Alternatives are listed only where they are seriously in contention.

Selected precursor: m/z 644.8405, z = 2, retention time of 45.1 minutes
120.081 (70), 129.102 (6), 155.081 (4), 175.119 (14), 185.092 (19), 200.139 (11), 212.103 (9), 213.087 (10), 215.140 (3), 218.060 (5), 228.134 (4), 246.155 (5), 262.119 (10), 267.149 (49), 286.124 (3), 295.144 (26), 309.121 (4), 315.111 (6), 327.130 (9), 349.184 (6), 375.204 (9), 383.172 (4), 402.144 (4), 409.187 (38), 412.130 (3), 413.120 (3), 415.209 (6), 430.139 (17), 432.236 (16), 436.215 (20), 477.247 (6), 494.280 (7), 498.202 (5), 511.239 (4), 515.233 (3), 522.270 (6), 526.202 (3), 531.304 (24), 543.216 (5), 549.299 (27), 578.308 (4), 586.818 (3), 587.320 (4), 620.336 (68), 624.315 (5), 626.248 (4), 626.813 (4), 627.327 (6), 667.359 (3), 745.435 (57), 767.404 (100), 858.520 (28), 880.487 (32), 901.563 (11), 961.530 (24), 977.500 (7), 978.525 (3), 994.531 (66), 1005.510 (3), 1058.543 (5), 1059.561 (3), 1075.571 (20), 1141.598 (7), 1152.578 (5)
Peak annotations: 175.119 -> y1, 349.184 -> y3, 436.215 -> y4, 549.299 -> y5, 620.336 -> y6, 767.404 -> y7, 880.487 -> y8, 994.531 -> y9, 1141.598 -> y10, 295.144 -> b2, 409.187 -> b3, 522.270 -> b4, 375.204 -> y7-H2O(2+), 432.236 -> y8-NH3(2+), 977.500 -> y9-NH3, 267.149 -> a2, 200.139 -> NL-CO internal, 228.134 -> NL internal, 262.119 -> FN internal, 120.081 -> immonium F
Best match: FFNLFALSSSR
Estimated probability: 0.99
Other candidates: nothing close
Formula: C61H89N15O16 | Explained intensity: 62% | Backbone bonds with an ion: 9 of 10 | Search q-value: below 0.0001 | Protein match: non-specific serine/threonine protein kinase (Amuc_1421, B2UKX1) | Position in protein: 353-363 | Protein's organism: Akkermansia muciniphila | Precursor neutral mass: 1287.666 Da | Residues whose order the peaks leave open: none

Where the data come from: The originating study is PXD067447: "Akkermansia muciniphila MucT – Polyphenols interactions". The sample was prepared from Akkermansia muciniphila ATCC BAA-835. Conditions of this sample: strain: MucT (ATCC BAA-835); material: cells; medium: basal medium; treatment: vehicle control; time: 12 h. The sample was digested using trypsin. Fragmentation was carried out by HCD, with Orbitrap Exploris 480 as the instrument.